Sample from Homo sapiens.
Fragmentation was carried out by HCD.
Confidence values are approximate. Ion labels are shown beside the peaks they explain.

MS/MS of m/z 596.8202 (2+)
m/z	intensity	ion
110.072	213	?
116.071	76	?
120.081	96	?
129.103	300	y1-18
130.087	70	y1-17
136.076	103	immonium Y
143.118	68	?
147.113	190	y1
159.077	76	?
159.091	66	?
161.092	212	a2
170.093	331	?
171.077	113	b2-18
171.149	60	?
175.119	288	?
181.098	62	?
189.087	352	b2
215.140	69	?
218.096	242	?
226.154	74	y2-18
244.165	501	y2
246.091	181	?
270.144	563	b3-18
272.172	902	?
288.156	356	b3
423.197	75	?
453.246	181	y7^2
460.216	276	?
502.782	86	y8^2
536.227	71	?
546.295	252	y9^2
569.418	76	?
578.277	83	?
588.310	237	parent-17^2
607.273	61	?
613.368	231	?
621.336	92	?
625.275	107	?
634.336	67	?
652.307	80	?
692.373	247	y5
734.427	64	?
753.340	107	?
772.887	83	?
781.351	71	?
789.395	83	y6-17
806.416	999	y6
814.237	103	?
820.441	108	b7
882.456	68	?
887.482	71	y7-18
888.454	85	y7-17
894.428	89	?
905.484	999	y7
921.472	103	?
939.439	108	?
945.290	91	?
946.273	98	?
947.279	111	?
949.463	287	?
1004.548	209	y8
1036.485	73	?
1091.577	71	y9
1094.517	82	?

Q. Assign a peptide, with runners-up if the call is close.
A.
#1 TSVVNYREPK	99%

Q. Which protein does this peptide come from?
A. Cullin-2 (CUL2, Q13617), residues 373 to 382.